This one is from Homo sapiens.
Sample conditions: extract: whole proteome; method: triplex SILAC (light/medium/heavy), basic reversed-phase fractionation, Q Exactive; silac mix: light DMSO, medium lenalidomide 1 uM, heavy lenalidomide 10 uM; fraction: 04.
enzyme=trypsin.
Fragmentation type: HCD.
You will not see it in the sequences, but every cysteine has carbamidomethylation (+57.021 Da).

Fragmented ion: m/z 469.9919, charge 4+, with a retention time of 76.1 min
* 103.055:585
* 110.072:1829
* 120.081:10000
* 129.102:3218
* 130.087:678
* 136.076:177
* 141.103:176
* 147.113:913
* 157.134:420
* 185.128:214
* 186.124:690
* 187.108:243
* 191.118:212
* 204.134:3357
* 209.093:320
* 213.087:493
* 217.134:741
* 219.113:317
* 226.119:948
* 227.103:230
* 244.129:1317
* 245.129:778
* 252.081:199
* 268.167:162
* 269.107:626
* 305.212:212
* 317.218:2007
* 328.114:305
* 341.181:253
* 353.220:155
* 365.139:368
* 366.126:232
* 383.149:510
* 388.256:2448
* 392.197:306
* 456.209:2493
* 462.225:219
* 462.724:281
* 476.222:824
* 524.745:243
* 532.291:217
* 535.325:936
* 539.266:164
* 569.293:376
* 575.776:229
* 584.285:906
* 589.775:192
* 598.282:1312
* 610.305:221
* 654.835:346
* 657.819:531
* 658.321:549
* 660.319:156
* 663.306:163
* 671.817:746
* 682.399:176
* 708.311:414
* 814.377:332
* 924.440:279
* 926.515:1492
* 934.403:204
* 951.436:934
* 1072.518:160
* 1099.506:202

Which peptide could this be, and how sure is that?
1. KDPDINMHPFFFALGK	high

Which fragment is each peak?
imm H = 110.07, imm F = 120.08, y1-H2O = 129.10, y1-NH3 = 130.09, y1 = 147.11, internal AL-CO = 157.13, internal AL = 185.13, y2-H2O = 186.12, y2-NH3 = 187.11, internal FA-CO = 191.12, y2 = 204.13, internal DP = 213.09, internal PF-CO = 217.13, internal FA = 219.11, b2-H2O = 226.12, b2-NH3 = 227.10, b2 = 244.13, internal PF = 245.13, y5^2+ = 268.17, internal MH = 269.11, y3 = 317.22, internal DPD = 328.11, b3 = 341.18, internal NMH = 383.15, y4 = 388.26, internal PFF = 392.20, b4 = 456.21, b8^2+ = 476.22, b9^2+ = 524.75, y9^2+ = 532.29, y5 = 535.33, internal PFFF = 539.27, b5 = 569.29, b10-NH3^2+ = 589.78, b10^2+ = 598.28, internal PFFFA = 610.31, y11^2+ = 654.84, b11-NH3^2+ = 663.31, b11^2+ = 671.82, y6 = 682.40, internal PDINMH = 708.31, b7 = 814.38, y8 = 926.52, b8-NH3 = 934.40, b8 = 951.44

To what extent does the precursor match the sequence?
Error +2.3 ppm vs. calculated m/z 469.9908.

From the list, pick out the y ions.
y1, y2, y3, y4, y5, y6, y8, y9 and y11.

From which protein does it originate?
Acyl-CoA (8-3)-desaturase (FADS1, O60427), residues 228 to 243.

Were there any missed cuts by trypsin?
Cleavage did not occur after K1; the total is 1.